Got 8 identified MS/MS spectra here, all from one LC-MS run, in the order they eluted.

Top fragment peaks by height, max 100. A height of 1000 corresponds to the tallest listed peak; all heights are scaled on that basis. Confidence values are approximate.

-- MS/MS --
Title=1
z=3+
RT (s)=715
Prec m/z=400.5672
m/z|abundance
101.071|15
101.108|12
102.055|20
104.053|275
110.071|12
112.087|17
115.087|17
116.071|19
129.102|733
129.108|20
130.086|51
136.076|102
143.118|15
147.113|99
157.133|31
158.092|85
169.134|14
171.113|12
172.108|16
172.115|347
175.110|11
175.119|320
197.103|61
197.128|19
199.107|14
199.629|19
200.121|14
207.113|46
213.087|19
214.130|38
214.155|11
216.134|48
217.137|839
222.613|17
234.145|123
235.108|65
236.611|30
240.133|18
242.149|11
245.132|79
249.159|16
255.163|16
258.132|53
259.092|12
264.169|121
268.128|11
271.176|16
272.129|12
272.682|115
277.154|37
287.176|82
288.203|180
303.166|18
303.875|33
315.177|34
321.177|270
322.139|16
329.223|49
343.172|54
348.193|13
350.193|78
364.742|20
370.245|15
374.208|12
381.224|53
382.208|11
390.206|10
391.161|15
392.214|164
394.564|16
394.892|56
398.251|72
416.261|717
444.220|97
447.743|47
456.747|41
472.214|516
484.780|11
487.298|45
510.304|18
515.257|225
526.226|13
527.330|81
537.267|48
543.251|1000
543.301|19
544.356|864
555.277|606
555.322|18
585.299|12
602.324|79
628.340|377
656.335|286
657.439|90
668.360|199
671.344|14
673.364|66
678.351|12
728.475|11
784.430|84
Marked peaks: [(543.25, "b5"), (544.36, "y4"), (416.26, "y3"), (472.21, "b4"), (628.34, "a6"), (175.12, "y1"), (656.34, "b6"), (515.26, "a5"), (288.20, "y2"), (264.17, "y4-NH3++"), (272.68, "y4++"), (444.22, "a4"), (657.44, "y5"), (158.09, "y1-NH3"), (784.43, "b7"), (527.33, "y4-NH3"), (398.25, "y3-H2O"), (197.10, "b2-NH3"), (394.89, "prec-NH3+++"), (343.17, "b3"), (329.22, "y5++"), (447.74, "b8-H2O++"), (456.75, "b8++"), (214.13, "b2"), (315.18, "a3"), (236.61, "b4++"), (364.74, "y6++"), (102.06, "imm E"), (112.09, "imm R-NH3"), (394.56, "prec-H2O+++"), (271.18, "y2-NH3"), (101.07, "imm Q"), (370.25, "internal IKQ"), (200.12, "y3-NH3++"), (526.23, "b5-NH3"), (259.09, "internal EE"), (272.13, "b5++"), (101.11, "imm K"), (728.48, "y6"), (242.15, "internal QL"), (484.78, "y8-H2O++"), (214.16, "internal QL-CO")]
Proposed peptides:
1. GREEAIKQLR	0.99
Probable co-eluting peptide: MIYASSK/2 at m/z 400.21, with y1 147.11, y2 234.15, b2 245.13, y3 321.18, y4 392.21, y5 555.28, y6 668.36

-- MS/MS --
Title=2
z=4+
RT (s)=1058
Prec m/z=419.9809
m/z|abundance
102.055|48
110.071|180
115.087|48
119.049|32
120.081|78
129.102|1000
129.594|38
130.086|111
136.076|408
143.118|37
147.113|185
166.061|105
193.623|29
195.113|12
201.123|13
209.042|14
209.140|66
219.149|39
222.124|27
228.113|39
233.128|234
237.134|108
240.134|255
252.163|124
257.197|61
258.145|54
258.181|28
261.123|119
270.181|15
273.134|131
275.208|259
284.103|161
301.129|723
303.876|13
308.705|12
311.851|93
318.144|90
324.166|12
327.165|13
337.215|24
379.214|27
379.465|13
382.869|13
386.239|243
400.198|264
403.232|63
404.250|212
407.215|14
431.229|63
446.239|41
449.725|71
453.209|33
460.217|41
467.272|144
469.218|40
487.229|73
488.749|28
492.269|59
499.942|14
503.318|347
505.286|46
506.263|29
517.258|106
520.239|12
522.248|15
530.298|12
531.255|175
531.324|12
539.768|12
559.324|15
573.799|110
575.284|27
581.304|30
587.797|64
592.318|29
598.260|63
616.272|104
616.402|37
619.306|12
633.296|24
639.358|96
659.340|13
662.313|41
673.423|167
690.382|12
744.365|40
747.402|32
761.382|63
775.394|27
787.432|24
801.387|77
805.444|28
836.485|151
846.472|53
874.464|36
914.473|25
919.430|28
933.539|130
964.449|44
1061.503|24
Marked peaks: [(129.10, "y1-H2O"), (301.13, "b2"), (136.08, "imm Y"), (503.32, "y4"), (400.20, "b3"), (275.21, "y2"), (240.13, "internal EK-H2O"), (386.24, "y3-H2O"), (233.13, "internal PY-CO"), (404.25, "y3"), (147.11, "y1"), (110.07, "imm H"), (531.26, "b9++"), (673.42, "y6"), (836.49, "y7"), (467.27, "y8++"), (273.13, "a2"), (933.54, "y8"), (252.16, "y4++"), (261.12, "internal PY"), (130.09, "y1-NH3"), (237.13, "internal HV"), (616.27, "b5"), (639.36, "y11++"), (311.85, "y8+++"), (318.14, "internal PYG"), (487.23, "b4"), (209.14, "internal HV-CO"), (587.80, "b10++"), (598.26, "b5-H2O"), (431.23, "internal PYGI"), (257.20, "y2-H2O"), (258.15, "internal EK"), (102.06, "imm E"), (505.29, "y13+++"), (446.24, "internal KPYG"), (469.22, "b4-H2O"), (744.37, "b6"), (129.59, "y2-NH3++"), (616.40, "y5"), (453.21, "internal HVSE"), (193.62, "y3-H2O++"), (258.18, "y2-NH3"), (379.21, "y13++++"), (1061.50, "b9"), (337.22, "y6++"), (522.25, "b9-H2O++"), (270.18, "internal GIV"), (659.34, "internal PYGIVE"), (379.47, "y13++++ iso1"), (324.17, "internal HVS"), (531.32, "y9++"), (308.71, "y5++"), (530.30, "internal PYGIV")]
Proposed peptides:
1. YHVSEKPYGIVEKK	0.99

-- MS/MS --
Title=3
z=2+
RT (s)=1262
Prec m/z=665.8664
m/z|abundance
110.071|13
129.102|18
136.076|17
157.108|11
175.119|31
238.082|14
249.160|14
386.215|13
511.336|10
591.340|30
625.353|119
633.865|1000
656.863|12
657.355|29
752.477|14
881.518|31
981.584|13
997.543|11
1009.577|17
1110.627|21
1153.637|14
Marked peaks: [(633.87, "prec-CH4SO++"), (881.52, "b7"), (175.12, "y1"), (657.36, "prec-NH3++"), (1110.63, "y9-CH4SO"), (1009.58, "b8"), (752.48, "b6"), (386.22, "y3-CH4SO"), (981.58, "a8"), (656.86, "prec-H2O++"), (997.54, "y8-CH4SO"), (157.11, "y1-H2O"), (511.34, "b4")]
Proposed peptides:
1. RLLQLQEQM(+15.99)R	0.90

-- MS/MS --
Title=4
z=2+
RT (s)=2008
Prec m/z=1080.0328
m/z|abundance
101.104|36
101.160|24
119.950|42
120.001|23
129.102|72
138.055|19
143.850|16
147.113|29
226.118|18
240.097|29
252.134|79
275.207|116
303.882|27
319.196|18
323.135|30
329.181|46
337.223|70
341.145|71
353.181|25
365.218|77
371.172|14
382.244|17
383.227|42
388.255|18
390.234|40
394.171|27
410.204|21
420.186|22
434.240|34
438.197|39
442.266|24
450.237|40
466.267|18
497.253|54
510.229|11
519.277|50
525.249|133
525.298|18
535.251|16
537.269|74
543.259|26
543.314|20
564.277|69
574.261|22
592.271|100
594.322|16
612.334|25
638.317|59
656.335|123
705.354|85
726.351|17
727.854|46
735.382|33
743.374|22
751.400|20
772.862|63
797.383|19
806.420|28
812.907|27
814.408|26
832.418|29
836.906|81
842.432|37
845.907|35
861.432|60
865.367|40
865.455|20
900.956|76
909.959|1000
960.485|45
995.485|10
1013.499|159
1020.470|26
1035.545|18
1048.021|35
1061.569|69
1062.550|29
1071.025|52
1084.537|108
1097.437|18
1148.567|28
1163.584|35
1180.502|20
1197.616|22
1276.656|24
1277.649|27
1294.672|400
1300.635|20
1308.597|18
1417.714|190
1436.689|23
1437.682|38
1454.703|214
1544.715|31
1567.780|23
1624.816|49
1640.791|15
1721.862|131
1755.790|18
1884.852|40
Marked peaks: [(909.96, "y17++"), (1294.67, "y12"), (1454.70, "y13"), (1013.50, "y9"), (525.25, "internal PPGLC(+57.02)"), (1721.86, "y16"), (656.34, "y5"), (275.21, "y2"), (1084.54, "y10"), (592.27, "b6"), (705.35, "b7"), (252.13, "internal PPG"), (365.22, "internal PPGL"), (900.96, "y17-H2O++"), (129.10, "y1-H2O"), (341.15, "b3"), (564.28, "a6"), (861.43, "y16++"), (1071.03, "prec-H2O++"), (519.28, "y4"), (1624.82, "y15"), (727.85, "y13++"), (960.49, "y18++"), (390.23, "y3"), (1884.85, "b18"), (438.20, "b4"), (1437.68, "y13-NH3"), (842.43, "y7"), (323.14, "b3-H2O"), (147.11, "y1"), (240.10, "b2"), (1277.65, "y12-NH3"), (812.91, "y15++"), (353.18, "internal TPPG"), (1276.66, "y12-H2O"), (1567.78, "y14"), (1436.69, "y13-H2O"), (1197.62, "y11"), (574.26, "b6-H2O"), (420.19, "b4-H2O"), (410.20, "a4"), (535.25, "b5"), (1640.79, "b16"), (371.17, "internal LC(+57.02)P"), (510.23, "internal HEDK"), (995.49, "y9-H2O")]
Proposed peptides:
1. (-17.03)-QQTPPGLC(+57.02)PLAGNSVHEDKK	0.99

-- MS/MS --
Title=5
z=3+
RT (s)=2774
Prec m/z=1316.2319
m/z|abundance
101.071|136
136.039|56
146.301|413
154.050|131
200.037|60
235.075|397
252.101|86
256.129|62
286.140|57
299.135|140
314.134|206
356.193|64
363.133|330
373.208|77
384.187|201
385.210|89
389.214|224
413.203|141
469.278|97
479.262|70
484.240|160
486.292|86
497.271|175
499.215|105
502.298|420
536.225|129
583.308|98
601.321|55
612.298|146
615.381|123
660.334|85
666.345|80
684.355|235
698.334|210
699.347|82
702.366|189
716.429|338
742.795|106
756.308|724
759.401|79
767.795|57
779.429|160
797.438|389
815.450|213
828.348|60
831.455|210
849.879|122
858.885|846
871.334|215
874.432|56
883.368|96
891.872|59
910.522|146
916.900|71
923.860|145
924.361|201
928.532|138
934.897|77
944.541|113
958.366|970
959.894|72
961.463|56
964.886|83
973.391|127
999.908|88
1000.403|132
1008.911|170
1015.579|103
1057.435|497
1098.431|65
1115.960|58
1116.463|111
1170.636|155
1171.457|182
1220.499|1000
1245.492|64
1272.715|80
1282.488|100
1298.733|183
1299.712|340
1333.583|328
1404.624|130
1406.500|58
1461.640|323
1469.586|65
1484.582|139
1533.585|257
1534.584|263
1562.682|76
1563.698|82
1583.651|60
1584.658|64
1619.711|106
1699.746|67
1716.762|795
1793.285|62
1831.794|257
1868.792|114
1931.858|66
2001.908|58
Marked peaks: [(1220.50, "y10"), (958.37, "y8"), (858.89, "y16++"), (1716.76, "y16"), (756.31, "y6"), (1057.44, "y9"), (235.08, "b2"), (363.13, "b3"), (1333.58, "y11"), (1461.64, "y13"), (1534.58, "b13 iso1"), (1831.79, "y17"), (1533.59, "b13"), (871.33, "y7"), (314.13, "internal PTD"), (924.36, "b16++ iso1"), (384.19, "internal PGTGA"), (497.27, "internal PGTGAI"), (1008.91, "b18++"), (484.24, "internal PTDVA"), (923.86, "b16++"), (413.20, "internal PTDV"), (299.14, "b3-CH4SO"), (101.07, "imm Q"), (1000.40, "b18-NH3++"), (1404.62, "y12"), (536.23, "y4"), (973.39, "b17++"), (849.88, "y16-H2O++"), (1116.46, "b20++ iso1"), (1619.71, "y15"), (583.31, "internal PTDVAV"), (385.21, "internal DVAV"), (999.91, "b18-H2O++"), (964.89, "b17-NH3++"), (1563.70, "y14 iso1"), (1562.68, "y14"), (1699.75, "y16-NH3"), (1098.43, "b10"), (1469.59, "b13-CH4SO"), (1245.49, "b11"), (256.13, "internal PGT"), (2001.91, "y19"), (1115.96, "b20++"), (286.14, "internal DVA")]
Proposed peptides:
1. SM(+15.99)QPGSDQNHFC(+57.02)QPTDVAVDPGTGAIYVSDGYC(+57.02)NSR	0.99

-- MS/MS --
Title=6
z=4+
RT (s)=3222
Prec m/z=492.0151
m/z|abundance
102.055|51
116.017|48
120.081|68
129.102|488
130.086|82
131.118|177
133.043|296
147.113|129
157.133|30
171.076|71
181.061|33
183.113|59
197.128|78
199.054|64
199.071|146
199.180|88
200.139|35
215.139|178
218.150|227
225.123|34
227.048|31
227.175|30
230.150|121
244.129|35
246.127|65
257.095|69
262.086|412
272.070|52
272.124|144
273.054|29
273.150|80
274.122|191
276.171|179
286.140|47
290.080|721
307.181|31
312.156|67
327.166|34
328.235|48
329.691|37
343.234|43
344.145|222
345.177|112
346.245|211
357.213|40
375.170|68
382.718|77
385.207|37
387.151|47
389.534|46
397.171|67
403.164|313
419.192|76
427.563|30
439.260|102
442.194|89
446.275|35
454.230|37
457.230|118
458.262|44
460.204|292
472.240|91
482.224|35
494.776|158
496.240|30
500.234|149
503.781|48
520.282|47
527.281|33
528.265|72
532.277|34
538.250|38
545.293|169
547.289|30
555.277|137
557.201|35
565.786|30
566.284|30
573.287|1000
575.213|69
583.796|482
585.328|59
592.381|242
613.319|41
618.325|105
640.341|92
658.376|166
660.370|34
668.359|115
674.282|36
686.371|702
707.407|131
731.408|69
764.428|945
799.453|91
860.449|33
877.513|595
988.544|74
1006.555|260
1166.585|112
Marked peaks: [(573.29, "b5"), (764.43, "y7"), (290.08, "internal C(+57.02)E"), (686.37, "b6"), (877.51, "y8"), (129.10, "y1-H2O"), (583.80, "y10++"), (262.09, "internal C(+57.02)E-CO"), (403.16, "internal IC(+57.02)E"), (133.04, "imm C(cam)"), (460.20, "b4"), (1006.56, "y9"), (592.38, "y5"), (218.15, "y2"), (344.15, "internal DDI"), (346.25, "y3"), (274.12, "internal IC(+57.02)"), (276.17, "internal FK"), (545.29, "a5"), (658.38, "a6"), (494.78, "y9-H2O++"), (272.12, "internal GDV"), (555.28, "b5-H2O"), (707.41, "y6"), (147.11, "y1"), (230.15, "b2"), (457.23, "internal DDII"), (668.36, "b6-H2O"), (1166.59, "y10"), (345.18, "b3"), (439.26, "y8++"), (640.34, "y11++"), (472.24, "internal KDDI"), (799.45, "b7"), (442.19, "b4-H2O"), (199.18, "internal II-CO"), (130.09, "y1-NH3"), (382.72, "y7++"), (419.19, "internal GDVF"), (988.54, "y9-H2O"), (120.08, "imm F"), (246.13, "internal IC(+57.02)-CO"), (272.07, "internal C(+57.02)E-H2O"), (102.06, "imm E"), (503.78, "y9++"), (328.24, "y3-H2O"), (286.14, "internal IGD"), (389.53, "y10+++"), (385.21, "internal IGDV"), (200.14, "y2-H2O"), (446.28, "internal VFKA"), (244.13, "internal KD"), (327.17, "b3-H2O"), (227.18, "internal II")]
Proposed peptides:
1. TKDDIIIC(+57.02)EIGDVFKAK	0.99

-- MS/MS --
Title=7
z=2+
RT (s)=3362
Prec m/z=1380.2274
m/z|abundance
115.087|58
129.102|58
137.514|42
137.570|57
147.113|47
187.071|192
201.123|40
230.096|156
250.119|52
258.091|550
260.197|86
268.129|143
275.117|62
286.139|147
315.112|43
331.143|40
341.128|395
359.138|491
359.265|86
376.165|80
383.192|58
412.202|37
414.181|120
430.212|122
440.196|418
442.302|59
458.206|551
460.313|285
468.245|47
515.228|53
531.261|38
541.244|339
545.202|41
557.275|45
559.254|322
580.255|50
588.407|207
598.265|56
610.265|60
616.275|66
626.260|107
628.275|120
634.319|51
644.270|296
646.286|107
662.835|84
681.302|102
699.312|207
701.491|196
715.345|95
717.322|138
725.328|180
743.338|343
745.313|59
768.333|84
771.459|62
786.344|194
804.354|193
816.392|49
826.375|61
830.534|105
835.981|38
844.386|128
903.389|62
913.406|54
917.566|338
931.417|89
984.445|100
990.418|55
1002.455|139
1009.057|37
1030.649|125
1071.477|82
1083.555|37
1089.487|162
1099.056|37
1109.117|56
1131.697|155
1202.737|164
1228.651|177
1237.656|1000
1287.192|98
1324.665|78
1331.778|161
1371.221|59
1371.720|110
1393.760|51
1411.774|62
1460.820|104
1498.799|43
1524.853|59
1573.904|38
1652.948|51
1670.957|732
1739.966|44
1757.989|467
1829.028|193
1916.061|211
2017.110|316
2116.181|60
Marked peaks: [(1237.66, "y23++"), (1670.96, "y15"), (458.21, "internal VPC(+57.02)T"), (258.09, "internal PC(+57.02)"), (359.14, "internal PC(+57.02)T"), (1757.99, "y16"), (341.13, "internal PC(+57.02)T-H2O"), (743.34, "b7"), (917.57, "y8"), (559.25, "internal PC(+57.02)TVT"), (2017.11, "y19"), (644.27, "b6"), (460.31, "y4"), (1916.06, "y18"), (588.41, "y5"), (701.49, "y6"), (1829.03, "y17"), (187.07, "b2"), (725.33, "b7-H2O"), (1228.65, "y23-H2O++"), (1202.74, "y11"), (1089.49, "b11"), (1331.78, "y12"), (230.10, "internal PC(+57.02)-CO"), (1131.70, "y10"), (286.14, "b3"), (268.13, "b3-H2O"), (1002.46, "b10"), (844.39, "b8"), (1030.65, "y9"), (1371.72, "prec-NH3++"), (646.29, "internal PC(+57.02)TVTS"), (626.26, "b6-H2O"), (830.53, "y7"), (1460.82, "y13"), (984.45, "b10-H2O"), (1287.19, "y24++"), (715.35, "a7"), (931.42, "b9"), (260.20, "y2"), (359.27, "y3"), (1071.48, "b11-H2O"), (616.28, "a6"), (826.38, "b8-H2O"), (2116.18, "y20"), (1371.22, "prec-H2O++"), (442.30, "y4-H2O"), (383.19, "b4"), (129.10, "y1-H2O"), (1109.12, "y21++"), (913.41, "b9-H2O"), (1652.95, "y15-H2O"), (816.39, "a8"), (147.11, "y1"), (1739.97, "y16-H2O"), (201.12, "internal TV"), (1573.90, "y14"), (835.98, "y15++"), (1009.06, "y19++")]
Proposed peptides:
1. GEVPC(+57.02)TVTSASPLEEATLSELKTVLK	0.99

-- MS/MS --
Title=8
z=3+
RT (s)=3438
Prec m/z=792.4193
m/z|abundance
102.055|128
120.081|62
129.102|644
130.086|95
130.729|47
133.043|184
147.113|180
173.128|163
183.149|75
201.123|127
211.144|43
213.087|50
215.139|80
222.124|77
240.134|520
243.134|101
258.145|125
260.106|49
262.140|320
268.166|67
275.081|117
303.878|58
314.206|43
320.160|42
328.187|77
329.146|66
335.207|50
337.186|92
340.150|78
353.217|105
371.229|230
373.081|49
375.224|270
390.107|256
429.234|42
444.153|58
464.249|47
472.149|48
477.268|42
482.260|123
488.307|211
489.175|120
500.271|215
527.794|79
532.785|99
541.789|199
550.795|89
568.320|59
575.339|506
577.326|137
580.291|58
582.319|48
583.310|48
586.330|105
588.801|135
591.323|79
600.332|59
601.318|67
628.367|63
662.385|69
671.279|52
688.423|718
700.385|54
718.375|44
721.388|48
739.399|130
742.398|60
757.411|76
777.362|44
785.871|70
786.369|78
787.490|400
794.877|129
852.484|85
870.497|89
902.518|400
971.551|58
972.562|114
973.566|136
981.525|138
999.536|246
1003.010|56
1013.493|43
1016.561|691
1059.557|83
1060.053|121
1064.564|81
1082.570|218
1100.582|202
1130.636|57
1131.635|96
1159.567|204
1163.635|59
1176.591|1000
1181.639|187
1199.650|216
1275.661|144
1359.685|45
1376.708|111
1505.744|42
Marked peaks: [(1176.59, "y10"), (688.42, "y6"), (1016.56, "y9"), (129.10, "y1-H2O"), (240.13, "b2-H2O"), (575.34, "y5"), (787.49, "y7"), (902.52, "y8"), (262.14, "y2"), (375.22, "y3"), (390.11, "internal C(+57.02)ND"), (999.54, "b8"), (371.23, "b3"), (1082.57, "b9-H2O"), (1199.65, "b10"), (500.27, "b4"), (488.31, "y4"), (1159.57, "y10-NH3"), (1100.58, "b9"), (541.79, "b9-H2O++"), (1181.64, "b10-H2O"), (133.04, "imm C(cam)"), (147.11, "y1"), (173.13, "internal TV-CO"), (1275.66, "y11"), (981.53, "b8-H2O"), (588.80, "y10++"), (739.40, "b6-H2O"), (794.88, "b13++"), (102.06, "a1"), (201.12, "internal TV"), (258.15, "b2"), (482.26, "b4-H2O"), (1060.05, "y18++ iso1"), (489.18, "internal VC(+57.02)ND"), (275.08, "internal C(+57.02)N"), (1376.71, "y12"), (353.22, "b3-H2O"), (243.13, "internal IE"), (130.09, "y1-NH3"), (870.50, "b7"), (550.80, "b9++"), (852.48, "b7-H2O"), (1059.56, "y18++"), (215.14, "internal IE-CO"), (591.32, "b10-H2O++"), (786.37, "b13-NH3++"), (328.19, "internal DVL"), (757.41, "b6"), (785.87, "b13-H2O++"), (329.15, "internal NDV"), (628.37, "b5"), (600.33, "b10++"), (580.29, "y10-NH3++"), (1003.01, "y17++"), (260.11, "internal VC(+57.02)"), (1359.69, "b11"), (314.21, "internal LSL"), (1505.74, "y13"), (429.23, "internal SLLD")]
Proposed peptides:
1. EKIEKELETVC(+57.02)NDVLSLLDK	0.99

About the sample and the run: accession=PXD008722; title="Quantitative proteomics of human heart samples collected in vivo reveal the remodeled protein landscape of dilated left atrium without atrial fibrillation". This one is from Homo sapiens. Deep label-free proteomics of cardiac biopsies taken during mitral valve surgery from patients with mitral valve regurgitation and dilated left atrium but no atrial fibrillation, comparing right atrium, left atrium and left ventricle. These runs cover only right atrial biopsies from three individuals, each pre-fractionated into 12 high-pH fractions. Sample details: material: right atrium biopsy; clinical group: mitral valve regurgitation; fraction: 10. For digestion, trypsin was used. Note that the data were acquired on Q Exactive with HCD fragmentation.